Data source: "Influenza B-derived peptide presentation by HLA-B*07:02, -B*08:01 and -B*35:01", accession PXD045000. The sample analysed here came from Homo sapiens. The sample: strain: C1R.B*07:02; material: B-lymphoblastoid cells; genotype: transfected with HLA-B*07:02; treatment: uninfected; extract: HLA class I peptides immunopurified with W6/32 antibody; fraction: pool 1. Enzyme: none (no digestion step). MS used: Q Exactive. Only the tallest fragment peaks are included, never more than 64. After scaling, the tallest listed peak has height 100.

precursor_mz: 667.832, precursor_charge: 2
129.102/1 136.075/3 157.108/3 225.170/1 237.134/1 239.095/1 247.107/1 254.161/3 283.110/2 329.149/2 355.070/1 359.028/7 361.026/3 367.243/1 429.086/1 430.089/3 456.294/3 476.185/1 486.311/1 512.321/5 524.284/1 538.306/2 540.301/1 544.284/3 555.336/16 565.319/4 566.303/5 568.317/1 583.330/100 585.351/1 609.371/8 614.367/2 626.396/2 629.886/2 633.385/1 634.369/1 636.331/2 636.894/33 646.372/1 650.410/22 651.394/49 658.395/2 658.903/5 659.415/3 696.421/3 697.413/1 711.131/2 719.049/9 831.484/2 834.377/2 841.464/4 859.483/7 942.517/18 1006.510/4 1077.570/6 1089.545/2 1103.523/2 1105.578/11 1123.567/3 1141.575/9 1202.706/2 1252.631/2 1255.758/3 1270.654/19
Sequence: RPISNKYM(ox)YF [fairly high, 90%]
PTMs: oxidation on M8 | Molecular formula: C62H91N15O16S | Explained intensity: 14% | Backbone bonds with an ion: 6 of 9 | Organism: Homo sapiens | Order not fixed by the main ion series: R1-P2, S4-N5, Y9-F10
Fragment assignments: {"y2": 329.149, "y3": 476.185, "b2": 254.161, "b3": 367.243, "b5": 568.317, "b6": 696.421, "b7": 859.483, "b8": 1006.510, "b2-NH3": 237.134, "b7-H2O": 841.464, "b8-CH4SO": 942.517, "b9-CH4SO": 1105.578, "a7": 831.484, "immonium Y": 136.075}